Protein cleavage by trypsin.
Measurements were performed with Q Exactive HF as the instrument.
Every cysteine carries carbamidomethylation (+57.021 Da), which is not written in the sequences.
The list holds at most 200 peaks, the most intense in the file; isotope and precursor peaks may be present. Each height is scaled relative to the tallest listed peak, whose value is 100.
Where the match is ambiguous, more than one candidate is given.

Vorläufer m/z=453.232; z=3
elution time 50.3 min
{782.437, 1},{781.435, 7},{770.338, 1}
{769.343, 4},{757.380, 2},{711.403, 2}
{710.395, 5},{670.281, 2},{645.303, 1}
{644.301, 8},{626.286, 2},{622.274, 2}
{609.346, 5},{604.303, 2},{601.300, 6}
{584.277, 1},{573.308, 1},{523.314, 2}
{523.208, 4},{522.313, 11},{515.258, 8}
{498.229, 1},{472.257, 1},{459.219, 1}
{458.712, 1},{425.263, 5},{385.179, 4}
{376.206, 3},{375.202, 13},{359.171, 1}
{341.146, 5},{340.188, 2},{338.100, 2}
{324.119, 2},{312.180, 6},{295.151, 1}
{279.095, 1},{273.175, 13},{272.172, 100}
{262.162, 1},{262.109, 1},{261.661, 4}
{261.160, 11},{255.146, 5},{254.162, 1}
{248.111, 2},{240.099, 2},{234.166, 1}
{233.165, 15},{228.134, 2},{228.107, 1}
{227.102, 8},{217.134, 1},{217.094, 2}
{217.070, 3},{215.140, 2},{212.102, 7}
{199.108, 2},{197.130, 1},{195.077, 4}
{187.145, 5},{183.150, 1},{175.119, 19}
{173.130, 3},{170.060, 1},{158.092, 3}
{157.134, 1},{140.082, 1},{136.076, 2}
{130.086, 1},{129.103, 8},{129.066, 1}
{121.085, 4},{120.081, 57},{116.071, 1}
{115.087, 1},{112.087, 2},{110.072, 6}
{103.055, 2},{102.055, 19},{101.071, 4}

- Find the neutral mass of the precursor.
  Computed: 1356.674 Da. Method: (m/z − 1.00728) × 3.

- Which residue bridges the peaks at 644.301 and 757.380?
  It works out to 113.079, which fits leucine or isoleucine (L/I) (residue mass 113.084).

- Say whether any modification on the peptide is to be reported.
  None to report.

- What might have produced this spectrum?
  FLNPEIEQDPR
Confidence in the match: 0.99

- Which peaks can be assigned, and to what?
  175.119 y1, 272.172 y2, 515.258 y4, 644.301 y5, 757.380 y6, 261.160 b2, 375.202 b3, 472.257 b4, 601.300 b5, 158.092 y1-NH3, 254.162 y2-H2O, 255.146 y2-NH3, 498.229 y4-NH3, 626.286 y5-H2O, 584.277 b5-NH3, 233.165 a2, 573.308 a5, 199.108 internal-PE-CO, 212.102 internal-NP, 227.102 internal-PE, 228.134 internal-LN, 340.188 internal-PEI, 341.146 internal-NPE, 101.071 immonium Q, 102.055 immonium E, 112.087 immonium R-NH3, 120.081 immonium F, 121.085 immonium F 13C, 228.107 internal-PE 13C, 234.166 a2 13C, 262.162 b2 13C, 273.175 y2 13C, 376.206 b3 13C, 645.303 y5 13C